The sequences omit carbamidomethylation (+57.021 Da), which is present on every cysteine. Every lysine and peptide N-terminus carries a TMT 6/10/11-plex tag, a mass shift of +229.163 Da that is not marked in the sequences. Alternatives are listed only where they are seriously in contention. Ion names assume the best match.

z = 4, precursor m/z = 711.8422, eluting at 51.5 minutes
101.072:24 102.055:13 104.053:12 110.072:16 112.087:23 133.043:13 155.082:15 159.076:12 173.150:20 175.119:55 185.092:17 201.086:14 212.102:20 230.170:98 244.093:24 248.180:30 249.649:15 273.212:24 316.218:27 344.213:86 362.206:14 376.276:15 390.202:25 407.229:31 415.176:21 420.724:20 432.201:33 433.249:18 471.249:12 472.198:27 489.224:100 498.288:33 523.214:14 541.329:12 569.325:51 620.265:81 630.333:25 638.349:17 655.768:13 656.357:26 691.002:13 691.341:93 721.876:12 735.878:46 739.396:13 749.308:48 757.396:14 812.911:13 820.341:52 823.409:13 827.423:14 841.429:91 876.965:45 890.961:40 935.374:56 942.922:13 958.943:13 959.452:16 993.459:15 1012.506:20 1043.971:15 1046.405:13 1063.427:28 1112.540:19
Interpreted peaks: 175.119 y_1 +R, 432.201 y_3 +PC, 489.224 y_4 +G, 620.265 y_5 +M, 749.308 y_6 +E, 820.341 y_7 +A, 935.374 y_8 +D, 1063.427 y_9 +Q, 942.922 y_18^2, 993.459 y_19^2 +T, 1043.971 y_20^2 +T, 344.213 b_1 +N, 498.288 b_3 +PG, 569.325 b_4 +A, 656.357 b_5 +S, 757.396 b_6 +T, 630.333 b_11^2, 735.878 b_13^2 +PN, 812.911 b_15^2 +PG, 841.429 b_16^2 +G, 890.961 b_17^2 +V, 1012.506 b_19^2 +QD, 1112.540 b_21^2 +AE, 415.176 y_3-NH3, 472.198 y_4-NH3, 1046.405 y_9-NH3, 523.214 y_9-H2O^2, 638.349 b_5-H2O, 739.396 b_6-H2O, 316.218 a_1, 541.329 a_4, 155.082 internal PG, 159.076 internal AS, 201.086 internal AE, 212.102 internal PN, 244.093 internal QD, 101.072 immonium Q, 102.055 immonium E, 104.053 immonium M, 112.087 immonium R-NH3, 133.043 immonium C(cam), 230.170 intact tag
Sequences that fit:
- NPGASTTTSGRPNPGGVQDAEMGPCR via the M+1 peak	firm, 99%
PTMs: only the fixed ones
Formula: C111[13C]4H188N37[15N]O42S2
Monoisotopic mass: 2842.3289 Da
Share of listed intensity explained: 74%
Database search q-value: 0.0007
Source protein: Insulin-like growth factor-binding protein 6 (IGFBP6, A0A8P0NSQ8)
Residues: 137-162
Neutral mass: 2843.340 Da (M+1 peak)
Stretches of unproven order: P2-G3, S9-R11, P12-N13, P14-G15, P24-C25

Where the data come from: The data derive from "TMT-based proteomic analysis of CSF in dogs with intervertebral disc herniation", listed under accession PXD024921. The sample analysed here came from Canis lupus familiaris. Sample details: material: cerebrospinal fluid; multiplexed groups: intervertebral disc herniation and healthy control, with pooled internal standard. The enzyme used for digestion was trypsin. The spectra were recorded on Q Exactive Plus.